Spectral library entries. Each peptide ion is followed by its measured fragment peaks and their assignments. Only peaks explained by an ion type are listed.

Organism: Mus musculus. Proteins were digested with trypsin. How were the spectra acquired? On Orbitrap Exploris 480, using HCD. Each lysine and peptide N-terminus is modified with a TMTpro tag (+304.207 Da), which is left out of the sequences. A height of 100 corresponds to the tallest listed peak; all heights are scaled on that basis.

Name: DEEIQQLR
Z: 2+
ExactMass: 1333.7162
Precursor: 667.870
mz_array: [1047.536, 919.474, 915.495, 791.415, 786.453, 763.422, 678.331, 657.408, 650.336, 549.288, 544.323, 420.244, 399.237, 305.216, 271.179, 175.120, 158.093]
intensity_array: [8, 25, 90, 36, 19, 7, 74, 35, 9, 9, 9, 28, 7, 16, 8, 100, 20]
annotation: ["b6+", "b5+", "y7+", "b4+", "y6+", "a4+", "b3+", "y5+", "a3+", "b2+", "y4+", "b1+", "y3-NH3+", "cleaved tag", "y2-NH3+", "y1+", "y1-NH3+"]
Match probability: 0.99

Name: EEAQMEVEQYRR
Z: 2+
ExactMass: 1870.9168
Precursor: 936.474
mz_array: [1697.819, 1541.713, 1438.685, 1378.659, 1309.640, 1292.618, 1250.599, 1121.555, 1022.487, 994.494, 927.960, 927.467, 893.443, 850.460, 849.417, 833.433, 762.401, 719.846, 655.326, 634.342, 622.346, 605.320, 563.303, 434.260, 175.120, 157.109]
intensity_array: [23, 5, 8, 9, 12, 5, 15, 13, 25, 5, 100, 10, 9, 12, 12, 6, 21, 8, 8, 13, 15, 8, 19, 19, 99, 4]
annotation: ["b11+", "b10+", "y11+", "b9+", "y10+", "y10-NH3+", "b8+", "b7+", "b6+", "a6+", "precursor-NH3++", "precursor-H2O++", "b5+", "y6+", "b11++", "y6-NH3+", "b4+", "y11++", "y10++", "b3+", "y4+", "y4-NH3+", "b2+", "b1+", "y1+", "y1-H2O+"]
Match probability: 0.99